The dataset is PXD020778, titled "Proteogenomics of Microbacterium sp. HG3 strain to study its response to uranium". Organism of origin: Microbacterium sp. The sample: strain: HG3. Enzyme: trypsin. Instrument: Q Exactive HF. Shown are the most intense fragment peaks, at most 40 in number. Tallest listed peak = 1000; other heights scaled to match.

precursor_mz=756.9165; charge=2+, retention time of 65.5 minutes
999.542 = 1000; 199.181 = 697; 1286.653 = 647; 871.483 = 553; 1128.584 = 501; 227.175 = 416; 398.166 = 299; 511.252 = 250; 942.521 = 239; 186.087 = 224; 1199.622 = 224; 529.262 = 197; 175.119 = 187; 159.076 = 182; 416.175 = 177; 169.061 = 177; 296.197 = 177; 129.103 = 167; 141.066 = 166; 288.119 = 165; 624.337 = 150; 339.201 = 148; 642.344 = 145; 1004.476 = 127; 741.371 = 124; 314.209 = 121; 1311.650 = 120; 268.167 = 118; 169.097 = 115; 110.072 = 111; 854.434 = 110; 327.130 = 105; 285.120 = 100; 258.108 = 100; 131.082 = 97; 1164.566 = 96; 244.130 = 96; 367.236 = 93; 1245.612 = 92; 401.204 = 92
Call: LLSAEGAIPLQNMR (confidence 0.99)
Modifications: none
Calculated mass: 1511.8130 Da
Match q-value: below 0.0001
Ion assignments:
999.542 = 1000 <y9+>; 199.181 = 697 <a2+>; 1286.653 = 647 <y12+>; 871.483 = 553 <y7+>; 1128.584 = 501 <y10+>; 227.175 = 416 <b2+>; 398.166 = 299 <none>; 511.252 = 250 <none>; 942.521 = 239 <y8+>; 186.087 = 224 <none>; 1199.622 = 224 <y11+>; 529.262 = 197 <none>; 175.119 = 187 <y1+>; 159.076 = 182 <int(SA)>; 416.175 = 177 <none>; 169.061 = 177 <none>; 296.197 = 177 <b3-H2O+>; 129.103 = 167 <none>; 141.066 = 166 <int(SA-H2O)>; 288.119 = 165 <int(SAE)>; 624.337 = 150 <b7-H2O+>; 339.201 = 148 <int(PLQ)>; 642.344 = 145 <b7+>; 1004.476 = 127 <none>; 741.371 = 124 <y6-NH3+>; 314.209 = 121 <b3+>; 1311.650 = 120 <none>; 268.167 = 118 <none>; 169.097 = 115 <none>; 110.072 = 111 <none>; 854.434 = 110 <none>; 327.130 = 105 <none>; 285.120 = 100 <none>; 258.108 = 100 <int(AEG)>; 131.082 = 97 <int(SA-CO)>; 1164.566 = 96 <none>; 244.130 = 96 <none>; 367.236 = 93 <b4-H2O+>; 1245.612 = 92 <none>; 401.204 = 92 <int(LSAE)>